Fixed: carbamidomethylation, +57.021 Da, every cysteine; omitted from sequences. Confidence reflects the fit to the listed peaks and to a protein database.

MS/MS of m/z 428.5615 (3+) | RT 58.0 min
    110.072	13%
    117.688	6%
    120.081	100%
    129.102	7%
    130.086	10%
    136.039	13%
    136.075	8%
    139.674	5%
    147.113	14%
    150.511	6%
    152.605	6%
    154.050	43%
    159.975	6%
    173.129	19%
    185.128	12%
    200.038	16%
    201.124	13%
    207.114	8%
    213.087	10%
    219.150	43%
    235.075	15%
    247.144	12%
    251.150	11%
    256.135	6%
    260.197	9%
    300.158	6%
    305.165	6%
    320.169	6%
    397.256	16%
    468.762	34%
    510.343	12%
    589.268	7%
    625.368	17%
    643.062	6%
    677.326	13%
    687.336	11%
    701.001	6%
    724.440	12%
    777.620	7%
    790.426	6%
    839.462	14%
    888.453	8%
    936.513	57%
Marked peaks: {"147.11": "y1", "260.20": "y2", "397.26": "y3", "510.34": "y4", "625.37": "y5", "724.44": "y6", "839.46": "y7", "936.51": "y8", "468.76": "y8²⁺", "201.12": "b2", "129.10": "y1-H2O", "130.09": "y1-NH3", "173.13": "a2", "320.17": "a3", "677.33": "internal PDVDLH", "110.07": "H immonium"}
Best candidate: ISM(+15.99)PDVDLHIK (tentative); or ISM(+15.99)PDVDLHLK (tentative)
The sequence fits with Ile and with Leu.
Neutral mass: 1282.663 Da

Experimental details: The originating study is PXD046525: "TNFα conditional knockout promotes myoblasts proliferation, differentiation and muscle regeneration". Species sampled: Mus musculus. Recorded for this sample: material: primary myoblasts; genotype: floxed control (Tnf flox); time: 2 days differentiation; extract: nuclear protein fraction. The digestion used trypsin. The spectra come from Orbitrap Exploris 480, and fragmentation was by HCD.